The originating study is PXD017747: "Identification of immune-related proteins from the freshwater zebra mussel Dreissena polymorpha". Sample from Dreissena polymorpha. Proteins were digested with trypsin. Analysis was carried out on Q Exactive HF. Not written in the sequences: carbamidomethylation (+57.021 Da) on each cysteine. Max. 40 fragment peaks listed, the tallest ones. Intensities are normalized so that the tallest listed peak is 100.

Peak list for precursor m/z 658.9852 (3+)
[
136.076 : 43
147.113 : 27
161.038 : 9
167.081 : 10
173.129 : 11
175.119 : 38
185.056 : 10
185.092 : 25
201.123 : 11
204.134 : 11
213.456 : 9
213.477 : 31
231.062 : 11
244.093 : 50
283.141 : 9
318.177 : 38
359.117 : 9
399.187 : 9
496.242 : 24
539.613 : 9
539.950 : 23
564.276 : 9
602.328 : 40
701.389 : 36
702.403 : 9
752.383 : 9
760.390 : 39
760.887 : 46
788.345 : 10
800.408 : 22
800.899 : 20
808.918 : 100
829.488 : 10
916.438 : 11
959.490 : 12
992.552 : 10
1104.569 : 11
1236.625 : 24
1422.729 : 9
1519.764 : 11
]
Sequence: GADDPPSVDEYKVGNINGK (high)
PTMs: none
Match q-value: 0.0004
Protein match: Amine oxidase (DPMN_110670, A0A9D4QP63)
Organism: Dreissena polymorpha
Order not shown by the fragments: G1-D3, S7-V8, D9-E10, G14-I16
Fragment matches:
808.918	y15++
244.093	b3
760.887	y14++ iso1
136.076	imm Y
602.328	y6
760.390	y14++
318.177	y3
701.389	y7
147.113	y1
185.092	internal-PS
496.242	internal-PPSVD
1236.625	y11
800.408	y15-NH3++
204.134	y2
1104.569	y10-NH3
1519.764	y14
231.062	internal-DD
992.552	y9
829.488	y8
167.081	internal-PS-H2O
399.187	internal-PSVD
359.117	b4
1422.729	y13